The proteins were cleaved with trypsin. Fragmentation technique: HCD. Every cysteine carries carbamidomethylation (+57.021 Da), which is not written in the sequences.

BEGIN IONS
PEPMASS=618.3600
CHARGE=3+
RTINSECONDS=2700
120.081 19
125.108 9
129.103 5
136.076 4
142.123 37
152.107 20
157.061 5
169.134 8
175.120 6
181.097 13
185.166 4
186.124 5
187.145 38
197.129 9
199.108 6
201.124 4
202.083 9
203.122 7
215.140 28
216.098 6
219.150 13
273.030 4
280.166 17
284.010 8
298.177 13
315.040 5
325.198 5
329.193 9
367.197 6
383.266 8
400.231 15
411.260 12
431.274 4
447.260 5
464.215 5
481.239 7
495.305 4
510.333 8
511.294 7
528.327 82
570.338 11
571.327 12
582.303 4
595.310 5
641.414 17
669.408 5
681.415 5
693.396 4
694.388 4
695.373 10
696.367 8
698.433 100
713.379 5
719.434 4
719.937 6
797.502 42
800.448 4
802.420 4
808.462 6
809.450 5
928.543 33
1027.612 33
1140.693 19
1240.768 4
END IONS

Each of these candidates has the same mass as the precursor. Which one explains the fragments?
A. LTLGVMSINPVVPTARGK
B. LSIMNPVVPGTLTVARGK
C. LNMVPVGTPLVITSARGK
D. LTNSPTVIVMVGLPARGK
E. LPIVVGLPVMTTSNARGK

The answer is D.

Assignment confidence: 0.99
Fragment annotation: 431.274 is y4; 528.327 is y5; 641.414 is y6; 698.433 is y7; 797.502 is y8; 928.543 is y9; 1027.612 is y10; 1140.693 is y11; 719.434 is y14^2; 215.140 is b2; 713.379 is b7; 129.103 is y1-H2O; 186.124 is y2-H2O; 197.129 is b2-H2O; 695.373 is b7-H2O; 808.462 is b8-H2O; 809.450 is b8-NH3; 187.145 is a2; 181.097 is int(PT-H2O); 199.108 is int(PT); 201.124 is int(TV); 202.083 is int(NS); 216.098 is int(TN); 280.166 is int(PTV-H2O); 298.177 is int(PTV); 325.198 is int(PAR); 411.260 is int(PTVI); 510.333 is int(PTVIV); 719.937 is y14^2 isotope